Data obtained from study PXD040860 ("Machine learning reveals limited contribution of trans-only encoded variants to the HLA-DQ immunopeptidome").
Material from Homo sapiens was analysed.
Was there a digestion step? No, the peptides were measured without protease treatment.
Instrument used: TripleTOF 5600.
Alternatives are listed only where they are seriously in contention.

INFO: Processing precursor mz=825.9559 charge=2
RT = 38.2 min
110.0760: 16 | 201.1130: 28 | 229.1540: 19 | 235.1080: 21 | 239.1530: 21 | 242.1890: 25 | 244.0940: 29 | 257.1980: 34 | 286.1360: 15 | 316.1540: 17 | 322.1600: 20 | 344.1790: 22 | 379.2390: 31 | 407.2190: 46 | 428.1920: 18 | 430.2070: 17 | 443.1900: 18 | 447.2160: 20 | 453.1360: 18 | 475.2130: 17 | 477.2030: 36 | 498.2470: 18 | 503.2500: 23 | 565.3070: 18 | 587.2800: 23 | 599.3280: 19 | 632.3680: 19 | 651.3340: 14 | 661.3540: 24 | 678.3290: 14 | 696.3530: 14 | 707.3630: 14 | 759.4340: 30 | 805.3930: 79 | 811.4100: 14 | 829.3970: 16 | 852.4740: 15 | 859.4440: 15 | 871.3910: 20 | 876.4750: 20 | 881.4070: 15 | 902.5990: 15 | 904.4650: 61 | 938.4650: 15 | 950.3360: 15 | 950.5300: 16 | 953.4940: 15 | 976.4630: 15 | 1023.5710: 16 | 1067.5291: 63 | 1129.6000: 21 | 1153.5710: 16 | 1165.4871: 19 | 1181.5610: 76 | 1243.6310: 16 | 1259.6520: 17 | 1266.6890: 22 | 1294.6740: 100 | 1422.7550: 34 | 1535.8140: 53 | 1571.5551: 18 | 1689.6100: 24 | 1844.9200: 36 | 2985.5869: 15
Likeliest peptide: [-17.0265]-QPVVFNHVYNIKLP
Confidence in the match: secure, 99%
Modifications: cyclisation to pyroglutamate on the N-terminus
Formula: C80H119N19O19
Share of listed intensity explained: 40%
Backbone bonds with an ion: 8 of 13
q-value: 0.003
Protein match: Tenascin (TNC, P24821)
Residues: 46-59
Organism: Homo sapiens
Observed mass: 1649.897 Da
Residues the ladder does not order: Q1-V4, F5-H7
Matched peaks:
  229.1540 y2
  379.2390 a4
  407.2190 b4
  498.2470 VFNH internal
  759.4340 b13-H2O²⁺
  805.3930 b7
  876.4750 a8
  904.4650 b8
  1067.5291 b9
  1153.5710 a10
  1181.5610 b10
  1294.6740 b11
  1422.7550 b12
  1535.8140 b13